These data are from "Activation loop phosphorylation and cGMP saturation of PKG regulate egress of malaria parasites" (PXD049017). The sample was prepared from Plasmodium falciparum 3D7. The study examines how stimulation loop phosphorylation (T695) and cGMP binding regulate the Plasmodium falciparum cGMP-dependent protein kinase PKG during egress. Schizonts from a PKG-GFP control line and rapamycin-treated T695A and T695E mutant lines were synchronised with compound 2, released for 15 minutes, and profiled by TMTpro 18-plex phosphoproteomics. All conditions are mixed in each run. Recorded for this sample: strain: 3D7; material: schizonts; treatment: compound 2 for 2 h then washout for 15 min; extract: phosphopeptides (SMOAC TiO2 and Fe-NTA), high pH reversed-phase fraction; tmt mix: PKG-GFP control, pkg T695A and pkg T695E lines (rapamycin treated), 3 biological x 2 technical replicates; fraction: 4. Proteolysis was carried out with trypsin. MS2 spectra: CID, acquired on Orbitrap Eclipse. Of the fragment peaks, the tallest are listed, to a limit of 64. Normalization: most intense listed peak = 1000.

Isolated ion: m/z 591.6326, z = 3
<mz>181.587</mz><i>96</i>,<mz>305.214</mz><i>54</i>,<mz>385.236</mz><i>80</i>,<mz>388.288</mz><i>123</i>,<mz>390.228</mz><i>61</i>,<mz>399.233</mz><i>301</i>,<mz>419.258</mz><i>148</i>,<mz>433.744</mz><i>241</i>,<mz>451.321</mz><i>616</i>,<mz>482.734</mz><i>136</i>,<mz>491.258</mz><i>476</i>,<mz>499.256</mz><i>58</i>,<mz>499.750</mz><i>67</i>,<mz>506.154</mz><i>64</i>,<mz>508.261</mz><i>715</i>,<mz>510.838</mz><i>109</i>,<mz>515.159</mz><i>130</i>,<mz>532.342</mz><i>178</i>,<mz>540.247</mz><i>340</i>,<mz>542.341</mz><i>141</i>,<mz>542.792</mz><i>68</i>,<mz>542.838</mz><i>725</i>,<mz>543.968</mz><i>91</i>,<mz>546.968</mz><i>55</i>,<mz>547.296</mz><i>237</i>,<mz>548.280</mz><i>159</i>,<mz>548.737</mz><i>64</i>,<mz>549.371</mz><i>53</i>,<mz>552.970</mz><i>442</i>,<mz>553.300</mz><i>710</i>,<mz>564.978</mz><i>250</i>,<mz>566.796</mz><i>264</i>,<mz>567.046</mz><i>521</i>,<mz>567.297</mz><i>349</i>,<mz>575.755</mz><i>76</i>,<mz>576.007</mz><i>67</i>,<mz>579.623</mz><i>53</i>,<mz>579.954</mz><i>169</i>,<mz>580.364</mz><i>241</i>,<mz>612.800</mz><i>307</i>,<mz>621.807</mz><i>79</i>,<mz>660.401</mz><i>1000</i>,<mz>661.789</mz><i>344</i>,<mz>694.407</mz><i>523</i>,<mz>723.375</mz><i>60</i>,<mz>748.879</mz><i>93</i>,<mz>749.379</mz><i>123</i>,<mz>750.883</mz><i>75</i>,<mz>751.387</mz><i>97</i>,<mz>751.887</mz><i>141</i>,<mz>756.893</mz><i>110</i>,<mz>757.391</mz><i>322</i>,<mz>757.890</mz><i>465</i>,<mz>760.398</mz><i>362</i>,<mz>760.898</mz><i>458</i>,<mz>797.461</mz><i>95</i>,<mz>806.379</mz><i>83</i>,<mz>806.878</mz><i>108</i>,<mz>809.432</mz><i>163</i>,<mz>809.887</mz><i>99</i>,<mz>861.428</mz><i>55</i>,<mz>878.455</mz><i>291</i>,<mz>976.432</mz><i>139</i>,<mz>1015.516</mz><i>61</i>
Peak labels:
y1 +K(tmtpro)	451.321
y2 +E	580.364
y3 +N	694.407
y4 +D	809.432
y5 +S(ph)	976.432
b1 +(tmtpro)-N	419.258
b2 +L	532.342
b3 +Q	660.401
b4 +H	797.461
b4²⁺	399.233
b5²⁺ +S(ph)	482.734
b6²⁺ +D	540.247
b8²⁺ +NE	661.789
y5-H3PO4	878.455
y6-H3PO4	1015.516
y6-H3PO4²⁺	508.261
y6-NH3²⁺	548.737
b4-H2O²⁺	390.228
b5-H3PO4²⁺	433.744
b6-H3PO4²⁺	491.258
b7-H3PO4²⁺	548.280
b8-H3PO4²⁺	612.800
whole tag	305.214
Putative peptide: (tmtpro)-NLQHS(ph)DNEK(tmtpro)
Match confidence: very high
Competing matches: none
Elemental formula: C59[13C]14H120N17[15N]4O27P; Calculated monoisotopic mass: 1771.8751 Da; Explained intensity: 46%; Bonds covered: 8 of 8; Protein: Uncharacterized protein (PF3D7_1354900, Q8IDF2); Protein positions: 189-197; Protein's organism: Plasmodium falciparum